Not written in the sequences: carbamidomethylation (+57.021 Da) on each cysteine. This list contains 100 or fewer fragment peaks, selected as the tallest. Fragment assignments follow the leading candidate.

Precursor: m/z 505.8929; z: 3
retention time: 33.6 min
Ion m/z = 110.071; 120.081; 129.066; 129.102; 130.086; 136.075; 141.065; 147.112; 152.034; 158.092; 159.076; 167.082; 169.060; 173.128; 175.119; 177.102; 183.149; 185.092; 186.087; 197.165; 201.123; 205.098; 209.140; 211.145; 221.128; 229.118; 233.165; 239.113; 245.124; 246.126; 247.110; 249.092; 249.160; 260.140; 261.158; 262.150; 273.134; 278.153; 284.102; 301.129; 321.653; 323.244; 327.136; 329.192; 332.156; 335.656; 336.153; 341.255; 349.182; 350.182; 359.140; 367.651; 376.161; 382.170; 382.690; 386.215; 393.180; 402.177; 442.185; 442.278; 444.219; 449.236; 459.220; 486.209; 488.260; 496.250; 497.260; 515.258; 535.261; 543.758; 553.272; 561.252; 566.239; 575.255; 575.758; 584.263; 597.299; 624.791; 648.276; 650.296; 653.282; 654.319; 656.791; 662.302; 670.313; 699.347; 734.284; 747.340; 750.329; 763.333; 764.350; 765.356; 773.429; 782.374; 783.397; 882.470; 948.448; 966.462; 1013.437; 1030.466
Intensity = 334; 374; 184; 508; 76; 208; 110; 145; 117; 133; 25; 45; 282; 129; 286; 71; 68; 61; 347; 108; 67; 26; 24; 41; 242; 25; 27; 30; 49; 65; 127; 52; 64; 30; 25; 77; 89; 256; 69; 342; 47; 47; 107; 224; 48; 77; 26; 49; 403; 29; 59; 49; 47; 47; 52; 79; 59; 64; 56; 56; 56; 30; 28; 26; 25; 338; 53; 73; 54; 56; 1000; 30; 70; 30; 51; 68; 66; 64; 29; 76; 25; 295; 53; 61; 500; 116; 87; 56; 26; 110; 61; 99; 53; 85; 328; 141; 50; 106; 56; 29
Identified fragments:
175.119,y1
262.150,y2
349.182,y3
496.250,y4
553.272,y5
654.319,y6
782.374,y7
1030.466,y9
584.263,y10++
186.087,b2
486.209,b4
367.651,b6++
245.124,y2-NH3
332.156,y3-NH3
535.261,y5-H2O
765.356,y7-NH3
382.690,y7-H2O++
966.462,y9-CH4SO
1013.437,y9-NH3
575.255,y10-H2O++
656.791,y11-H2O++
169.060,b2-NH3
359.140,b6-NH3++
158.092,a2
141.065,internal-TG-H2O
159.076,internal-TG
177.102,internal-GF-CO
205.098,internal-GF
239.113,internal-HT
249.092,internal-TM[Oxidation]
273.134,internal-YH-CO
301.129,internal-YH
402.177,internal-YHT
110.071,immonium H
120.081,immonium F
136.075,immonium Y
Proposed peptides:
1) GQYHTM[Oxidation]QTGFSSR 0.99
Mods: oxidation on M6
Chemical formula: C63H94N20O22S
Calculated mass: 1514.6572 Da
Cleavages seen: 10 of 12
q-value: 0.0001
Species: Mus musculus
Order not shown by the fragments: G1-Q2, T5-M6

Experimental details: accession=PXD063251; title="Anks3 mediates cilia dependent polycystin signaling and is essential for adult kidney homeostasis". The sample derives from Mus musculus. The sample: strain: Pkd1 flox/flox; Pax8rtTA; TetOCre; material: primary kidney cell culture; extract: anti-Anks3 immunoprecipitate, 75 kDa gel band. The sample was digested using trypsin. Instrument = Q Exactive Plus.